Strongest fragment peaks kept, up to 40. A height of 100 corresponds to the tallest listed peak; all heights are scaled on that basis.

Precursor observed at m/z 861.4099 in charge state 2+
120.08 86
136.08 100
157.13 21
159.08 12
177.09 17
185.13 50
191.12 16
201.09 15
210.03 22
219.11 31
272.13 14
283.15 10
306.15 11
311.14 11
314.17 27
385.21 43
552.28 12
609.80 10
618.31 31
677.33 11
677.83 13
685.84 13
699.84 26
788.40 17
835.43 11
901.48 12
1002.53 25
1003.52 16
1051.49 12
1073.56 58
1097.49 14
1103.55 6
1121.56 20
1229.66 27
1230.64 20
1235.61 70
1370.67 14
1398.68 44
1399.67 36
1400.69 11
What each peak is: 177.09 (y2 +AS), 185.13 (b2 +LA), 314.17 (b3 +E), 385.21 (b4 +A), 835.43 (b8), 1121.56 (b11 +GTQ), 1235.61 (b12 +N), 618.31 (b12++), 1398.68 (b13 +Y), 699.84 (b13++), 159.08 (y2-H2O), 306.15 (y3-H2O), 1103.55 (b11-H2O), 552.28 (b11-H2O++), 157.13 (a2), 1370.67 (a13), 191.12 (internal FA-CO), 201.09 (internal AE), 219.11 (internal FA), 272.13 (internal AEA), 283.15 (internal YF-CO), 311.14 (internal YF), 120.08 (imm(F)), 136.08 (imm(Y))
Leading candidate: LAEAIEAHGTQNYFAS - 99%
Explained intensity: 69%
Bond coverage: 8 of 15
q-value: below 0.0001
Order taken from the database: L1-A2, I5-H8, G9-Q11, A15-S16
Looks chimeric with: GYDSAGVATIENGELAR (2+, m/z 861.92): 788.40 (y7), 1002.53 (y9), 1073.56 (y10), 1229.66 (y12)

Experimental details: The protein sample was treated with trypsin for digestion. Measurements were performed with Q Exactive as the instrument.